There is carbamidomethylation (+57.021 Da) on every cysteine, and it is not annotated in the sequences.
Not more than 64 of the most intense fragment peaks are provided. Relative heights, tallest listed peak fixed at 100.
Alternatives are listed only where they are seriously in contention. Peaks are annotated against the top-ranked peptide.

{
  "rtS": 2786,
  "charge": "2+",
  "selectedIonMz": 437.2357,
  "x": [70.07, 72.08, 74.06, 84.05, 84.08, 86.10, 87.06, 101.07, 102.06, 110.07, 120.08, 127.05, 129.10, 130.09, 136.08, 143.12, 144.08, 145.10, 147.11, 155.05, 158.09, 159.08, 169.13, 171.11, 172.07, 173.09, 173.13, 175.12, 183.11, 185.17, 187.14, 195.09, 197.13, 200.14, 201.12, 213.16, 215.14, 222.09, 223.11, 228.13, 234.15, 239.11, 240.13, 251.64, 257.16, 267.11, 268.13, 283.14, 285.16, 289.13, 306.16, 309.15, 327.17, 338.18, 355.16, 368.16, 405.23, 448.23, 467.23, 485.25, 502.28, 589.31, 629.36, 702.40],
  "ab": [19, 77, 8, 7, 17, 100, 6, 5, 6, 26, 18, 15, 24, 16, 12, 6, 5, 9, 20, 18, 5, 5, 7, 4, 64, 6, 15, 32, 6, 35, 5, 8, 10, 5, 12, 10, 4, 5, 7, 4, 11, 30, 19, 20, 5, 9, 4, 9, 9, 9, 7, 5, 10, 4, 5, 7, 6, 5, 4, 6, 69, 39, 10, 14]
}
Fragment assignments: y1 175.12, y2 306.16, y3 405.23, y4 502.28, y4 2+ 251.64, y5 589.31, y6 702.40, b2 172.07, b3 285.16, y1-NH3 158.09, y2-NH3 289.13, y4-NH3 485.25, b2-NH3 155.05, b3-NH3 268.13, b4-NH3 355.16, a2 144.08, a3 257.16, PV-CO internal 169.13, LS-CO internal 173.13, LS-H2O internal 183.11, PV internal 197.13, NL-CO internal 200.14, LS internal 201.12, NL internal 228.13, immonium P 70.07, immonium V 72.08, immonium L/I 86.10, immonium N 87.06
Interpretation: GNLSPVMR - 0.99
Precursor error: +3.5 ppm | Intensity explained: 59% | Backbone bonds with an ion: 6 of 7 | Precursor neutral mass: 872.457 Da | Stretches of unproven order: G1-N2

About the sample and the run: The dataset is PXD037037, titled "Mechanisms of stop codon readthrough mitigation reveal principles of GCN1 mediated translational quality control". Species in the dataset: Caenorhabditis elegans and Homo sapiens. Protease: trypsin. MS2 spectra: HCD, acquired on Q Exactive HF.